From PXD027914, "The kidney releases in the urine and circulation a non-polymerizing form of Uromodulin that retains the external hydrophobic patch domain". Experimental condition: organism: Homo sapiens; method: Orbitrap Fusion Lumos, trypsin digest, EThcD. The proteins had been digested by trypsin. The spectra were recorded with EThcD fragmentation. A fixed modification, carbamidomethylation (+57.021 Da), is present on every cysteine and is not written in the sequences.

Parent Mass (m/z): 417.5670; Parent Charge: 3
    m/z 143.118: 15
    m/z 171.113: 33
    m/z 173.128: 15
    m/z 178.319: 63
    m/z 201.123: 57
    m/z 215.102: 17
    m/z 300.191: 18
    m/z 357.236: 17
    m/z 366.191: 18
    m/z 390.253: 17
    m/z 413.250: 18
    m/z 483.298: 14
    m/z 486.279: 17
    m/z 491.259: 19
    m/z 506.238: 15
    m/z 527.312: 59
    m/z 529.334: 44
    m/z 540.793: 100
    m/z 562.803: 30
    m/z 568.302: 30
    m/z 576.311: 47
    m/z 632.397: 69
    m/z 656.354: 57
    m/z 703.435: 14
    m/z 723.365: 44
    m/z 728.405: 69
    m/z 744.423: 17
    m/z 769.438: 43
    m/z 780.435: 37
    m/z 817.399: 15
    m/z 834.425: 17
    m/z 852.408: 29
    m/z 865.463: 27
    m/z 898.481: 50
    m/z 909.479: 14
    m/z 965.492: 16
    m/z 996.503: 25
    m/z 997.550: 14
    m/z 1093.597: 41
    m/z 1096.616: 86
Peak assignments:
- 143.12: a2+
- 171.11: b2+
- 491.26: y8++
- 529.33: c5+
- 540.79: y9++
- 568.30: z10++
- 576.31: y10++
- 723.37: z6+
- 780.44: c7+
- 852.41: z7+
- 909.48: c8+
- 965.49: z8+
- 1093.60: c10+
Likeliest peptide: VAVLENHELAR, 0.99
Modified residues: none
Molecular formula: C54H91N17O17
Precursor error: +1.0 ppm
Share of listed intensity explained: 35%
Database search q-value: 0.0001
Order taken from the database: N6-H7, L9-A10